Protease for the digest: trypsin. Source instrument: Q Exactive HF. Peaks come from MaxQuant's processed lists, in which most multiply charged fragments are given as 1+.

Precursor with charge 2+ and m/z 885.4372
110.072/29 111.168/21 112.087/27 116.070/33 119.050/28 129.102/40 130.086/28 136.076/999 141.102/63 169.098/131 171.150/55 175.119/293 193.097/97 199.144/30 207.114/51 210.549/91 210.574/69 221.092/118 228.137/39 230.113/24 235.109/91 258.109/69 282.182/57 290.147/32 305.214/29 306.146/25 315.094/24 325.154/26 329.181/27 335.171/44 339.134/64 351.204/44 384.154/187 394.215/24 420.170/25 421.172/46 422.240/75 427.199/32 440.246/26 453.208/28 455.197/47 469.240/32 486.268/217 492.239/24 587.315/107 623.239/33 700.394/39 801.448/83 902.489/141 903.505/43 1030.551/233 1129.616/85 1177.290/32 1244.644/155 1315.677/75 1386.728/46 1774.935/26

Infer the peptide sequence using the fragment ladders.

Taking the precursor at m/z 885.4372 with its charge of 2+, we get a neutral mass of 1768.860 Da.

y ladder, starting at 19.018 for water plus a proton, read from the C-terminus:
y1 175.119: +156.101 = R
y2 290.147: +115.028 = D
y4 486.268: +196.121 = maybe P + V; order not shown
y5 587.315: +101.047 = T
y6 700.394: +113.079 = L/I
y7 801.448: +101.054 = T
y8 902.489: +101.041 = T
y9 1030.551: +128.062 = Q
y10 1129.616: +99.065 = V
y11 1244.644: +115.028 = D
y12 1315.677: +71.033 = A
y13 1386.728: +71.051 = A
From the final y ion to the full peptide (MH+): 383.14 = residues not identified by this step

Series: b; read from: N-terminus; start: a proton (1.007):
b2 221.092: +220.085 = maybe G + Y; order not shown
b3 384.154: +163.062 = Y
b4 455.197: +71.043 = A

The steps fix [220.085 Da]YAADVQTTLT[196.121 Da]DR, where a mass stands for residues that they leave open. L = Leu or Ile.

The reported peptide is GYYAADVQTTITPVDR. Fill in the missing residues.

GY accounts for the 220.085 gap (calc. 220.085).
PV accounts for the 196.121 gap (calc. 196.121).
Whole peptide: calculated 1768.863 Da, measured 1768.860.

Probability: 0.99
Annotated peaks:
R-NH3 immonium: 112.09
Y immonium: 136.08
y1+: 175.12
a2+: 193.10
int YA-CO: 207.11
b2+: 221.09
int QT: 230.11
int YA: 235.11
int AAD: 258.11
y2+: 290.15
int YAA: 306.15
int VQT: 329.18
b3+: 384.15
int YAAD: 421.17
a4+: 427.20
b4+: 455.20
y4-NH3+: 469.24
y4+: 486.27
y5+: 587.32
b6-H2O+: 623.24
y6+: 700.39
y7+: 801.45
y8+: 902.49
y9+: 1030.55
y10+: 1129.62
y11+: 1244.64
y12+: 1315.68
y13+: 1386.73